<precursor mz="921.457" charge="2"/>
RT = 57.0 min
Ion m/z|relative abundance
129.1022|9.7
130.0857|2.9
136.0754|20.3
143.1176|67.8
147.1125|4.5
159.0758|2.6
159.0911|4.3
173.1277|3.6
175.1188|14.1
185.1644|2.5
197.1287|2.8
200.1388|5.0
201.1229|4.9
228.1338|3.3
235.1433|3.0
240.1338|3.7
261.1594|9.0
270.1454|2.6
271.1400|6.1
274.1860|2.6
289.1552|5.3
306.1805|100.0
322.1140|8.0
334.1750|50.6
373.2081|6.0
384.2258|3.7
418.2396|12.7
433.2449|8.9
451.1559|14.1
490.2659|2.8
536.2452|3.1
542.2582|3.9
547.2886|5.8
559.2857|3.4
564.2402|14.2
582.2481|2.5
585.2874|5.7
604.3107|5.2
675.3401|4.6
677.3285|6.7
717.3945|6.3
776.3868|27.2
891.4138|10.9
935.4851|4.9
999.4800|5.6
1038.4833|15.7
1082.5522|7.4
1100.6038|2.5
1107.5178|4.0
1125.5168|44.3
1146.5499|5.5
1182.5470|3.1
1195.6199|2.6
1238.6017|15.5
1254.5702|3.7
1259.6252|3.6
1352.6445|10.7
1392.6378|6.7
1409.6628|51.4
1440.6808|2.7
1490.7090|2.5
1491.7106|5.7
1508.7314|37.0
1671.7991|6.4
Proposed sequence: [+57.0215]-LYVGNLSFDTQEGSVR 0.80
Neutral mass: 1840.899 Da
Identified fragments: {"a2": 306.18, "a1": 143.12, "y13": 1409.66, "b2": 334.18, "y10": 1125.52, "y14": 1508.73, "y7": 776.39, "immonium Y": 136.08, "y9": 1038.48, "y11": 1238.60, "y1": 175.12, "y4": 418.24, "y8": 891.41, "y12": 1352.64, "b3": 433.24, "y13-NH3": 1392.64, "y15": 1671.80, "b6": 717.39, "VGN internal": 271.14, "y5": 547.29, "y14-NH3": 1491.71, "b5": 604.31, "NL-CO internal": 200.14, "LS internal": 201.12, "y6": 675.34, "y10-H2O": 1107.52, "VGNL internal": 384.23, "LS-CO internal": 173.13, "NL internal": 228.13, "b4": 490.27, "y2": 274.19, "y14-H2O": 1490.71}

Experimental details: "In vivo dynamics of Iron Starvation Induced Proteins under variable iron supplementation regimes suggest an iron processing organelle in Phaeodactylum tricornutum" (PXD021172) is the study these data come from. The sample is from Phaeodactylum tricornutum. Sample conditions: material: cells. Protease: trypsin. Spectrometer: Q Exactive Plus.